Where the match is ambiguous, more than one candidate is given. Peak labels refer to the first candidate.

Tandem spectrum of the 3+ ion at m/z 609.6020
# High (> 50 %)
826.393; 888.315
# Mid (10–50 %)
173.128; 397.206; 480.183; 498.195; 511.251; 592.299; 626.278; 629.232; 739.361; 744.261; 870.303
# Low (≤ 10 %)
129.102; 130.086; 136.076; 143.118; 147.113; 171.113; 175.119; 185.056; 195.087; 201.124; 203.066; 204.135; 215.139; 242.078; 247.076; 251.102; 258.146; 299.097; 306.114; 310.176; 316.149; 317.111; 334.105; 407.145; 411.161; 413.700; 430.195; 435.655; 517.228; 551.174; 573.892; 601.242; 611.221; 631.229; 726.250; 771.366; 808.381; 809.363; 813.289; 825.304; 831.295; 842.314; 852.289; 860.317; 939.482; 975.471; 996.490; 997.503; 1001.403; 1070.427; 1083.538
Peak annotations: 147.11 is y1 +K | 310.18 is y2 +Y | 397.21 is y3 +S | 511.25 is y4 +N | 626.28 is y5 +D | 739.36 is y6 +L | 826.39 is y7 +S | 413.70 is y7 2+ | 939.48 is y8 +I | 996.49 is y9 +G | 1083.54 is y10 +S | 195.09 is b2 +HG | 411.16 is b4 +SE | 498.20 is b5 +S | 629.23 is b6 +M | 744.26 is b7 +D | 831.30 is b8 +S | 888.32 is b9 +G | 1001.40 is b10 +I | 129.10 is y1-H2O | 130.09 is y1-NH3 | 808.38 is y7-H2O | 809.36 is y7-NH3 | 480.18 is b5-H2O | 611.22 is b6-H2O | 306.11 is b6-H2O 2+ | 726.25 is b7-H2O | 813.29 is b8-H2O | 407.15 is b8-H2O 2+ | 870.30 is b9-H2O | 435.66 is b9-H2O 2+ | 1070.43 is b11-H2O | 601.24 is a6 | 860.32 is a9 | 143.12 is GI-CO internal | 171.11 is GI internal | 173.13 is IS-CO internal | 185.06 is DS-H2O internal | 201.12 is IS internal | 203.07 is DS internal | 247.08 is MD internal | 251.10 is SY internal | 258.15 is SGI internal | 299.10 is DNS-H2O internal | 316.15 is SLD internal | 317.11 is DNS internal | 334.11 is SMD internal | 430.20 is SLDN internal | 136.08 is immonium Y
Call: HGSESMDSGISLDNSYK, 99%
PTMs: none | Calculated monoisotopic mass: 1825.7789 Da | Error: +2.9 ppm | Matched intensity: 90% | Bonds covered: 14 of 16 | Protein match: Caspase-3 (CASP3, P42574) | Protein's organism: Homo sapiens | Precursor neutral mass: 1825.784 Da

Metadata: Sample source (organism): Homo sapiens. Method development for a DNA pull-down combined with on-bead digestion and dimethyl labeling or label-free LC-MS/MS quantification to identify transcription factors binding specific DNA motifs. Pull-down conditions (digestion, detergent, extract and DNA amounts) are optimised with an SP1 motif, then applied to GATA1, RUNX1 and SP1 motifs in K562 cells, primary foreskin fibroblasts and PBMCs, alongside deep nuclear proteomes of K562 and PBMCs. How were the ions fragmented? By HCD.